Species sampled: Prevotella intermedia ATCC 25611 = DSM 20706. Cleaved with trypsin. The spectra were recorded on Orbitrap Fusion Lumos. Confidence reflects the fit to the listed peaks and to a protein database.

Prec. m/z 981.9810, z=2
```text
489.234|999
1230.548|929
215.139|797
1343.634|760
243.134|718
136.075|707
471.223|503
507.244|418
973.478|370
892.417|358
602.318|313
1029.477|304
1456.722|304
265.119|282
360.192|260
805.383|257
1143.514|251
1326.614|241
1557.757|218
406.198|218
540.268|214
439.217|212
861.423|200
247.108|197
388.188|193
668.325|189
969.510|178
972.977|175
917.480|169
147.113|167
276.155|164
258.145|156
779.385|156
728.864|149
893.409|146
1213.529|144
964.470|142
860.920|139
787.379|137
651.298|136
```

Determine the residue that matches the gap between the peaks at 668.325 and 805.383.
Subtraction gives 137.058, which matches the residue mass of histidine (H) (137.059).

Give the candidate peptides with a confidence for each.
* ELYTIISNHSHQTYEK - 99%

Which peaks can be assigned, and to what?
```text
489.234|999 [b4-H2O]
1230.548|929 [y10]
215.139|797 [a2]
1343.634|760 [y11]
243.134|718 [b2]
136.075|707 [Y immonium]
471.223|503 [unassigned]
507.244|418 [b4]
973.478|370 [prec-H2O^2 isotope]
892.417|358 [y7]
602.318|313 [b5-H2O]
1029.477|304 [y8]
1456.722|304 [y12]
265.119|282 [int YT]
360.192|260 [unassigned]
805.383|257 [y6]
1143.514|251 [y9]
1326.614|241 [y11-NH3]
1557.757|218 [y13]
406.198|218 [b3]
540.268|214 [y4]
439.217|212 [y3]
861.423|200 [y14^2 isotope]
247.108|197 [int YT-H2O]
388.188|193 [b3-H2O]
668.325|189 [y5]
969.510|178 [unassigned]
972.977|175 [prec-H2O^2]
917.480|169 [unassigned]
147.113|167 [y1]
276.155|164 [y2]
258.145|156 [y2-H2O]
779.385|156 [y13^2]
728.864|149 [y12^2]
893.409|146 [unassigned]
1213.529|144 [y10-NH3]
964.470|142 [unassigned]
860.920|139 [y14^2]
787.379|137 [y6-H2O]
651.298|136 [y5-NH3]
```

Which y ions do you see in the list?
y1, y2, y3, y4, y5, y6, y7, y8, y9, y10, y11, y12, y13 and y14.

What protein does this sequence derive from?
ATP-dependent Clp protease proteolytic subunit (clpP, A0A1P8JMP6), residues 176 to 191.

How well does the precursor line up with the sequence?
That is an error of -0.4 ppm, since the calculated m/z is 981.9814.